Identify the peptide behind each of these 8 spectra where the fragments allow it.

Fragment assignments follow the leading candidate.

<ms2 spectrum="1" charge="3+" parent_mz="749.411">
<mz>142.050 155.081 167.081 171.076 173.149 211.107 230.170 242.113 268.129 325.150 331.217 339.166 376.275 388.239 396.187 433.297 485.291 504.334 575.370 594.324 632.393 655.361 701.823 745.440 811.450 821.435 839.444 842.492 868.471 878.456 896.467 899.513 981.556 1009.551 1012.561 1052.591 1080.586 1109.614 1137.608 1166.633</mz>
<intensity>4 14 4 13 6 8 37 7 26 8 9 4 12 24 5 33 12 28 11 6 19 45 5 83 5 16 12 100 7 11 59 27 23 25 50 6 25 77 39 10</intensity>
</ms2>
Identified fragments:
- GP internal, 155.081
- P[Oxidation]G internal, 171.076
- PP[Oxidation] internal, 211.107
- cleaved tag, 230.170
- GPS internal, 242.113
- GPP[Oxidation] internal, 268.129
- GPP[Oxidation]G internal, 325.150
- b1, 331.217
- AGPP[Oxidation] internal, 339.166
- y1, 376.275
- b2, 388.239
- y2, 433.297
- b3, 485.291
- y3, 504.334
- y4, 575.370
- y5, 632.393
- b5, 655.361
- y6, 745.440
- a7, 811.450
- b7-H2O, 821.435
- b7, 839.444
- y7, 842.492
- a8, 868.471
- b8-H2O, 878.456
- b8, 896.467
- y8, 899.513
- a9, 981.556
- b9, 1009.551
- y9, 1012.561
- a10, 1052.591
- b10, 1080.586
- y10, 1109.614
- b11, 1137.608
- y11, 1166.633
Peptide call: [TMT6plex]-TGPP[Oxidation]GPSGIAGPP[Oxidation]GPP[Oxidation]GAAGK[TMT6plex]
ID confidence: 0.70

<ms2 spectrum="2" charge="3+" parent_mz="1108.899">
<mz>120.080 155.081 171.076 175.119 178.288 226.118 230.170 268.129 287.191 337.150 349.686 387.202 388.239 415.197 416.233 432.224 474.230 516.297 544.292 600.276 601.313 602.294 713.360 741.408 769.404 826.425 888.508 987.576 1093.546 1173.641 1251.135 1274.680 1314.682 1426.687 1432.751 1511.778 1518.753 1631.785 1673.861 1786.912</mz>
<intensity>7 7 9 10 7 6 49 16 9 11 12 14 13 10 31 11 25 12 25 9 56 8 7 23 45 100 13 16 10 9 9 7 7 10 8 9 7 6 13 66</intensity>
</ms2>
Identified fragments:
- Imm-F, 120.080
- GP internal, 155.081
- P[Oxidation]G internal, 171.076
- y1, 175.119
- GPA internal, 226.118
- cleaved tag, 230.170
- GPP[Oxidation] internal, 268.129
- b1, 287.191
- a2, 388.239
- PP[Oxidation]GF internal, 415.197
- b2, 416.233
- y4, 474.230
- a3, 516.297
- b3, 544.292
- PP[Oxidation]GFQG internal, 600.276
- b4, 601.313
- a6, 741.408
- b6, 769.404
- b7, 826.425
- y6, 888.508
- y7, 987.576
- b10, 1093.546
- y9, 1173.641
- y10, 1274.680
- y12, 1432.751
- y15, 1673.861
- y16, 1786.912
Peptide call: [TMT6plex]-GEQGPAGPP[Oxidation]GFQGLP[Oxidation]GPSGTTGEVGK[TMT6plex]P[Oxidation]GER
ID confidence: 0.70

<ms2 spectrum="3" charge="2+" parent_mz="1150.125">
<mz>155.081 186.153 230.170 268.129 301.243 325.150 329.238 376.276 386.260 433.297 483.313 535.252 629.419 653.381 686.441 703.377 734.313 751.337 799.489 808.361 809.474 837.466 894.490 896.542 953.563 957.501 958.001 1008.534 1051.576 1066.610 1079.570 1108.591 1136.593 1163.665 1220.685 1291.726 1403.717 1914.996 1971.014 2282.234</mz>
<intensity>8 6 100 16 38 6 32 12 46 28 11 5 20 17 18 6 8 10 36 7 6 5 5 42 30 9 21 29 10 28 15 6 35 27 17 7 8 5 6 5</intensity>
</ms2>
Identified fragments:
- GP internal, 155.081
- cleaved tag, 230.170
- GPP[Oxidation] internal, 268.129
- a1, 301.243
- GPP[Oxidation]G internal, 325.150
- b1, 329.238
- y1, 376.276
- b2, 386.260
- y2, 433.297
- b3, 483.313
- PP[Oxidation]GPP[Oxidation]G internal, 535.252
- y4, 629.419
- b5, 653.381
- y5, 686.441
- y6, 799.489
- a7, 809.474
- b7, 837.466
- b8, 894.490
- y7, 896.542
- y8, 953.563
- y19^2, 957.501
- b9, 1008.534
- a10, 1051.576
- y9, 1066.610
- b10, 1079.570
- a11, 1108.591
- b11, 1136.593
- y10, 1163.665
- y11, 1220.685
- y12, 1291.726
- b14, 1403.717
- y20, 1971.014
Peptide call: [TMT6plex]-VGPP[Oxidation]GPSGNAGPP[Oxidation]GPP[Oxidation]GPVGK[TMT6plex]
ID confidence: 0.75

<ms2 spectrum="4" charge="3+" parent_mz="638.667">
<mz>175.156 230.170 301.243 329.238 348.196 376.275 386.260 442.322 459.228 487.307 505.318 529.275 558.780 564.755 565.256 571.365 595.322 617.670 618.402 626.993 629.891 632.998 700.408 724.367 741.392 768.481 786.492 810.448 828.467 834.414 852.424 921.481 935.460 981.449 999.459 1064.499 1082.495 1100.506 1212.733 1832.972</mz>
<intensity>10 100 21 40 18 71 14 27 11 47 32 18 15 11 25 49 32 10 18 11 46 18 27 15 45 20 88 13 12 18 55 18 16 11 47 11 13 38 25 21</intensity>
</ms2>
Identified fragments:
- cleaved tag, 230.170
- a1, 301.243
- b1, 329.238
- y1, 376.275
- b2, 442.322
- y2-H2O, 487.307
- y2, 505.318
- b3, 571.365
- y3, 618.402
- parent-NH3^3, 632.998
- b4, 724.367
- y5-H2O, 768.481
- y5, 786.492
- b5-H2O, 834.414
- b5, 852.424
- b6-CH4SO, 935.460
- b6-H2O, 981.449
- b6, 999.459
- b7-CH4SO, 1064.499
Peptide call: [TMT6plex]-VIEEQM[Oxidation]EPALEK[TMT6plex] with an aluminium ion in place of three protons (+23.958 Da); the site is not settled
ID confidence: 0.90
Protein: Leucine-rich PPR motif-containing protein, mitochondrial (Lrpprc, Q6PB66) | Organism: Mus musculus

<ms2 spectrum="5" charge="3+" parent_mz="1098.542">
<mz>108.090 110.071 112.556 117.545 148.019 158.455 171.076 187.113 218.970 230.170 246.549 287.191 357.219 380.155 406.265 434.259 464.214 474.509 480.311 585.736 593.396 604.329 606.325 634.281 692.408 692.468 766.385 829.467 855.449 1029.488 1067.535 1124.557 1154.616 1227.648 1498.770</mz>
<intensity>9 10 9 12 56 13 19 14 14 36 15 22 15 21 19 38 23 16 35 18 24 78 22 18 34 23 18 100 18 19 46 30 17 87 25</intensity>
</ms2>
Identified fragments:
- Imm-H, 110.071
- P[Oxidation]G internal, 171.076
- cleaved tag, 230.170
- b1, 287.191
- a2, 406.265
- b2, 434.259
- PPGPD internal, 464.214
- b4, 604.329
- y6, 692.408
- y7, 829.467
- b7, 855.449
- b9, 1067.535
- b10, 1124.557
- y11, 1227.648
- y14, 1498.770
Peptide call: [TMT6plex]-GFP[Oxidation]GPPGPDGLP[Oxidation]GSM[Oxidation]GPP[Oxidation]GTPSVDHGFLVTR
ID confidence: 0.25
Other possibilities: [TMT6plex]-GFP[Oxidation]GPPGPDGLP[Oxidation]GSMGP[Oxidation]P[Oxidation]GTPSVDHGFLVTR 0.15
Localization is not certain.

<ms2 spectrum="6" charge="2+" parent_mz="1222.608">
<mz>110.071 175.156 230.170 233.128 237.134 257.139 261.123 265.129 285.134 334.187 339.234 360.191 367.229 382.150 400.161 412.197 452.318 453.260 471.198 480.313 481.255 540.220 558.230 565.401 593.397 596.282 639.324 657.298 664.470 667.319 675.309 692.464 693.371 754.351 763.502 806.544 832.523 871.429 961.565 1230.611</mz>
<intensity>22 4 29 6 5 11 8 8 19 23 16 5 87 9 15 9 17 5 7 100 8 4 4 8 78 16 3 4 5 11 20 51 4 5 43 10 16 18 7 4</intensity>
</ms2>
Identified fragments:
- Imm-H, 110.071
- cleaved tag, 230.170
- PY-CO internal, 233.128
- VH internal, 237.134
- HF-CO internal, 257.139
- PY internal, 261.123
- HF internal, 285.134
- PVH internal, 334.187
- a1, 339.234
- PYV internal, 360.191
- b1, 367.229
- HFD internal, 400.161
- a2, 452.318
- HFDA internal, 471.198
- b2, 480.313
- PVHF internal, 481.255
- a3, 565.401
- b3, 593.397
- PVHFD internal, 596.282
- y6-H2O, 657.298
- a4, 664.470
- PVHFDA internal, 667.319
- y6, 675.309
- b4, 692.464
- PYVPVH internal, 693.371
- b5, 763.502
- y8, 871.429
- y11, 1230.611
Peptide call: [TMT6plex]-HIIVAC[Trioxidation]EGNPYVPVHFDASV
ID confidence: 0.35

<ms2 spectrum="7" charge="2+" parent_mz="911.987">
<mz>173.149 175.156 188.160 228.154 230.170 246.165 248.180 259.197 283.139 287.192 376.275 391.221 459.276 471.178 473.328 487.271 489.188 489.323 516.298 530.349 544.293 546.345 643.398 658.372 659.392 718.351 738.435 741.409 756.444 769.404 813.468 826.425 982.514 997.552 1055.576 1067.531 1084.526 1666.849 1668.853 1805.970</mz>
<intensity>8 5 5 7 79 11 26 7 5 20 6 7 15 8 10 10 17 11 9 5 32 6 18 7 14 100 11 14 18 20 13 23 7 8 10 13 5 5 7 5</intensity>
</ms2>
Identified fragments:
- cleaved tag, 230.170
- a1, 259.197
- GPQ internal, 283.139
- b1, 287.192
- y1, 376.275
- a3, 459.276
- y2, 473.328
- b3, 487.271
- a4, 516.298
- y3, 530.349
- b4, 544.293
- y4, 643.398
- a6, 741.409
- y5, 756.444
- b6, 769.404
- y6, 813.468
- b7, 826.425
- y8, 997.552
- b10, 1067.531
Peptide call: [TMT6plex]-GP[Oxidation]SGPQGPSGP[Oxidation]P[Oxidation]GPK[TMT6plex]
ID confidence: 0.35
Other possibilities: [TMT6plex]-GP[Oxidation]SGPQGPSGPP[Oxidation]GP[Oxidation]K[TMT6plex] 0.35
Localization is not certain.

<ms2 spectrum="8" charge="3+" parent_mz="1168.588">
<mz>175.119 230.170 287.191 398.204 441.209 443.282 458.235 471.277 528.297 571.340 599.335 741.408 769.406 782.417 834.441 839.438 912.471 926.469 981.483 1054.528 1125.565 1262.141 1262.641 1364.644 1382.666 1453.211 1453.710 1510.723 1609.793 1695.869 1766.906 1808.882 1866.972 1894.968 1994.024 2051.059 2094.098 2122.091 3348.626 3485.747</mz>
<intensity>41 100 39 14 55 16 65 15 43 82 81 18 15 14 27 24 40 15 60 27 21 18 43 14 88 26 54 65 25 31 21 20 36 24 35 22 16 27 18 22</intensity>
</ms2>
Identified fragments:
- y1, 175.119
- cleaved tag, 230.170
- b1, 287.191
- y4-NH3, 441.209
- a3, 443.282
- y4, 458.235
- b3, 471.277
- b4, 528.297
- a5, 571.340
- b5, 599.335
- a7, 741.408
- b7, 769.406
- y8, 782.417
- y9, 839.438
- b16^2, 912.471
- y10, 926.469
- b9, 981.483
- y12, 1054.528
- y13, 1125.565
- y27^2, 1262.141
- y27^2 iso1, 1262.641
- y16-H2O, 1364.644
- y16, 1382.666
- y31^2, 1453.211
- y17, 1453.710
- y18, 1510.723
- y19, 1609.793
- b14, 1695.869
- b15, 1766.906
- y22, 1808.882
- a17, 1866.972
- b17, 1894.968
- b18, 1994.024
- b19, 2051.059
- a20, 2094.098
- b20, 2122.091
Peptide call: [TMT6plex]-GPSGAP[Oxidation]GPDGNK[TMT6plex]GEAGAVGAP[Oxidation]GSAGASGPGGLPGER
ID confidence: 0.75

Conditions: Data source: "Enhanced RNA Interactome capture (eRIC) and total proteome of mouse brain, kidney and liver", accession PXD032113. Material from Mus musculus was analysed. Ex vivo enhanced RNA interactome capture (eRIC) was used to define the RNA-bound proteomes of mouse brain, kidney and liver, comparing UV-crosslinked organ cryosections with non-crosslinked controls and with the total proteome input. Organ cryosections UV-crosslinked (254 nm) or not, lysed, poly(A) RNPs captured on LNA2.T beads and RNase-eluted; SP3 digestion, TMT10plex labelling, high-pH fractionation; nano-LC C18 on Orbitrap Fusion Lumos, positive DDA. The peptides come from proteins digested with trypsin. What were the spectra measured on? Orbitrap Fusion Lumos.